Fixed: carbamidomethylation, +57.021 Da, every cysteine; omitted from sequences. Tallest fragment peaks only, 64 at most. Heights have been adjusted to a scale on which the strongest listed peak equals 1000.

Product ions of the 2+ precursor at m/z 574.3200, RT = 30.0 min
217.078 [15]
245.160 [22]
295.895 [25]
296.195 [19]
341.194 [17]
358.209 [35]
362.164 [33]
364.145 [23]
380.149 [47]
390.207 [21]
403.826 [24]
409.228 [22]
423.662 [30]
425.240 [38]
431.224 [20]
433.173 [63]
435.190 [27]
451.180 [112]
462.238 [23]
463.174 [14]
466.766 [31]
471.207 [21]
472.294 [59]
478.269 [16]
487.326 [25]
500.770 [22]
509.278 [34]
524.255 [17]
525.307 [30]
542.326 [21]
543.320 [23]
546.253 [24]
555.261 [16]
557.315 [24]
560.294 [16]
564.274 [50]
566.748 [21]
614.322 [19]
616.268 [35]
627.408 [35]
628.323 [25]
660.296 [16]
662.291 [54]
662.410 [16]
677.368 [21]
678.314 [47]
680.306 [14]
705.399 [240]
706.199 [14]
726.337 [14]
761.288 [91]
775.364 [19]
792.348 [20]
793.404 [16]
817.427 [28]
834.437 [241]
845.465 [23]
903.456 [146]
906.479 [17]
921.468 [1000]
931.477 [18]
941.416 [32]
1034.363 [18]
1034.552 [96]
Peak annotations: y_3 (358.209), y_5 (542.326), y_6 (705.399), y_7 (834.437), y_8 (921.468), y_9 (1034.552), y_5-NH3 (525.307), y_8-H2O (903.456), b_3-H2O (296.195), b_4-H2O (425.240), int. SEYA (451.180), int. YALN (462.238)
Top candidate: ILSEYALNPK (0.99)
PTMs: none; Calculated mass: 1146.6285 Da; Share of listed intensity explained: 59%; Bonds covered: 6 of 9; Protein: Glycosyltransferase involved in cell wall bisynthesis (SAMN05444388_103304, A0A1M5L2D3); Organism: Flavobacterium johnsoniae

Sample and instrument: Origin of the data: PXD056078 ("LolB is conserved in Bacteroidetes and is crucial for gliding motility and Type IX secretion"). Organism of origin: Flavobacterium johnsoniae. Digestion of the proteins employed trypsin. Instrument of acquisition: timsTOF Pro.